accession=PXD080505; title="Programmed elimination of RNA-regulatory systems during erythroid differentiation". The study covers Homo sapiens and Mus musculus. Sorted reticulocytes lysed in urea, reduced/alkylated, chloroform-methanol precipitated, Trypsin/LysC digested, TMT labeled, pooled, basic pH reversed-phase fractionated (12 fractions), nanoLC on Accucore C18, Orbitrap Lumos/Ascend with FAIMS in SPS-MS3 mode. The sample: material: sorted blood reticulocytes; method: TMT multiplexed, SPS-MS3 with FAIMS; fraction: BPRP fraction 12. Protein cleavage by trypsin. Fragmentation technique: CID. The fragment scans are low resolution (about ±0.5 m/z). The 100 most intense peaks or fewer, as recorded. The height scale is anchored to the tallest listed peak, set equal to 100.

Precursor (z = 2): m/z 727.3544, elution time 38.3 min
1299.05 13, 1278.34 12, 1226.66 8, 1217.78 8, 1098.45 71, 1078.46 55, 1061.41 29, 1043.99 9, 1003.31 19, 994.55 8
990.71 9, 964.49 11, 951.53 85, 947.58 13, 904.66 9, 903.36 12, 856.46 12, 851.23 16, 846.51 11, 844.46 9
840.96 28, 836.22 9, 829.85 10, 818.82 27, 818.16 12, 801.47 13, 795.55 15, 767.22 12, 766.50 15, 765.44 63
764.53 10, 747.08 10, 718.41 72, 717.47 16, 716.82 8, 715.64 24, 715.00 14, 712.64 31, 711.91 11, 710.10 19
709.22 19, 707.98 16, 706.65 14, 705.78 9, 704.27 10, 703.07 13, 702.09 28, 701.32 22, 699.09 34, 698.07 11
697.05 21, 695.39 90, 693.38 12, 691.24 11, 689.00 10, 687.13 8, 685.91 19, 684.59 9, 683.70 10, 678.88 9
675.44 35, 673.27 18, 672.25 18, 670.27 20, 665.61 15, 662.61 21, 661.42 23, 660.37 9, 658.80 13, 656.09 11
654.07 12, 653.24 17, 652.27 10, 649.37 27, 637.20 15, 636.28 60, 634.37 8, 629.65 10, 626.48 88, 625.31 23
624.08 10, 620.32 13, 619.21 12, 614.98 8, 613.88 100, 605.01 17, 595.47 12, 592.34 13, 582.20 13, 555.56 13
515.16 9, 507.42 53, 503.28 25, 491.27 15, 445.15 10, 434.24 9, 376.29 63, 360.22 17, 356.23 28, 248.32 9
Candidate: NLQM[+15.9949]WEEMK[+229.1629] (99%)
Formula: C60[13C]4H101N14[15N]O19S2 | Bonds covered: 7 of 8 | Neutral mass: 1452.694 Da | Order not fixed by the main ion series: N1-L2
What each peak is: 356.23 b3 | 376.29 y1 | 503.28 b4 | 507.42 y2 | 613.88 y7(2+) | 636.28 y3 | 637.20 y3+i | 718.41 prec-H2O(2+) | 765.44 y4 | 766.50 y4+i | 951.53 y5 | 1061.41 b8-NH3 | 1078.46 b8 | 1098.45 y6 | 1226.66 y7